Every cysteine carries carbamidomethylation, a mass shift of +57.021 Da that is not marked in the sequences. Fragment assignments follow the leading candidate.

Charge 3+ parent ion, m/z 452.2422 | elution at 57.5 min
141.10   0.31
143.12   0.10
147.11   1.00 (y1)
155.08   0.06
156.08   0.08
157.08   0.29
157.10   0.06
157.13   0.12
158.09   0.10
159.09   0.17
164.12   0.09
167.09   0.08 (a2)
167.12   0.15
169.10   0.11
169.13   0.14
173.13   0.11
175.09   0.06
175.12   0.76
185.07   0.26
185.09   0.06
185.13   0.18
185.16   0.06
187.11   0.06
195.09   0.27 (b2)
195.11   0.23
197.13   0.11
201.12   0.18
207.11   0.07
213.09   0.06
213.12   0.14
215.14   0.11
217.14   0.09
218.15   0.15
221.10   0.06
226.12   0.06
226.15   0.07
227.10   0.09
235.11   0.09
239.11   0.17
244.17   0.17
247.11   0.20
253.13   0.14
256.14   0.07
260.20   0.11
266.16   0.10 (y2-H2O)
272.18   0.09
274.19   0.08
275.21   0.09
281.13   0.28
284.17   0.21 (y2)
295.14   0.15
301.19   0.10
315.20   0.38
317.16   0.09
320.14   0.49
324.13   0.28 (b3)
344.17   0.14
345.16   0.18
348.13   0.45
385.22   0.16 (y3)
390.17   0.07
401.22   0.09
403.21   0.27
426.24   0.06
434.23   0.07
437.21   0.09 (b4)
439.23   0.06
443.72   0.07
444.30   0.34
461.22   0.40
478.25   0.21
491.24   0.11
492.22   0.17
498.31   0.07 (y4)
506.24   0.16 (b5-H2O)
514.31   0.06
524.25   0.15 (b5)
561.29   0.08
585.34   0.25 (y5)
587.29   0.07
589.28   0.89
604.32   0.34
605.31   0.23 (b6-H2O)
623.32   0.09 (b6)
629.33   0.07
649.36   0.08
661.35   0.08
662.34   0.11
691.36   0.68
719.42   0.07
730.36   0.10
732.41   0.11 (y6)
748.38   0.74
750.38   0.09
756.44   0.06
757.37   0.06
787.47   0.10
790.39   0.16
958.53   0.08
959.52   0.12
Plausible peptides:
1. GHEISVFSITHK [very strong, 99%]
Modified residues: none; Formula: C61H95N17O18; Precursor error: +0.5 ppm; Backbone bonds with an ion: 10 of 11; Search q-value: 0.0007; Observed mass: 1353.705 Da

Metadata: The sample was obtained from Bombyx mori. Sample conditions: material: whole animal; time: pupa, day 3 post-pupation; stage: pupa. The sample was digested using trypsin. For these measurements the instrument was Orbitrap Exploris 480 and fragmentation was done by HCD.